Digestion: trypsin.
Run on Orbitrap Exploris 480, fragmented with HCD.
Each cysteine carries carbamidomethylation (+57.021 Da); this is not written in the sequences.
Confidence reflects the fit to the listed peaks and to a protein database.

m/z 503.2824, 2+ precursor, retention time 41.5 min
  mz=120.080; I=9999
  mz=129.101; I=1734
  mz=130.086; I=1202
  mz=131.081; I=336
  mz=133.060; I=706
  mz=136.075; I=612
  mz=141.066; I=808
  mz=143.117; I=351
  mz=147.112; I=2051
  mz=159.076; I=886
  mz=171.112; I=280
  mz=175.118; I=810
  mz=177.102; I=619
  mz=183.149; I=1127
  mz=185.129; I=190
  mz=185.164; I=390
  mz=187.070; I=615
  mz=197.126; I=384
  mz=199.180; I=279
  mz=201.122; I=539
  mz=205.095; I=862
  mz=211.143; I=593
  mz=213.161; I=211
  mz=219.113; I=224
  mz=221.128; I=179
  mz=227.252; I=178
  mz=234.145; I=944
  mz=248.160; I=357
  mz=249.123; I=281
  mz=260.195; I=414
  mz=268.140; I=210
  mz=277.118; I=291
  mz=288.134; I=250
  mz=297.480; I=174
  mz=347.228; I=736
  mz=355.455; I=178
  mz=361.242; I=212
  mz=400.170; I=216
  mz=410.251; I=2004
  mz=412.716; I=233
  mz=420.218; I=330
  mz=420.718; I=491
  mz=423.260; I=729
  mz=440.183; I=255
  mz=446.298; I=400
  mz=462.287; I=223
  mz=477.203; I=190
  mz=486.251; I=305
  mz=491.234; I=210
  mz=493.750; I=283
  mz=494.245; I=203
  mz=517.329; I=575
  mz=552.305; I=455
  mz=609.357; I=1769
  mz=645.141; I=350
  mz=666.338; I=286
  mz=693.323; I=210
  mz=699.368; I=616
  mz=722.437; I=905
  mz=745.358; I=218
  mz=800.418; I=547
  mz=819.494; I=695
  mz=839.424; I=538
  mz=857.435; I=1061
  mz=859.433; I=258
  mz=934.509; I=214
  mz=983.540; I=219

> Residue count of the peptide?
9 residues long.

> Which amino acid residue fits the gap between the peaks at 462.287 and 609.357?
For a gap of 147.070, the match is phenylalanine (F), with residue mass 147.068.

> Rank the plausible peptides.
ADPLFTITK 99%

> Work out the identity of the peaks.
[(120.080, "immonium F"), (129.101, "y1-H2O"), (130.086, "y1-NH3"), (147.112, "y1"), (159.076, "a2"), (183.149, "int. PL-CO"), (187.070, "b2"), (211.143, "int. PL"), (221.128, "int. FT-CO"), (248.160, "y2"), (249.123, "int. FT"), (361.242, "y3"), (410.251, "y7 2+"), (462.287, "y4"), (609.357, "y5"), (722.437, "y6"), (819.494, "y7"), (934.509, "y8")]

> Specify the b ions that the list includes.
b2.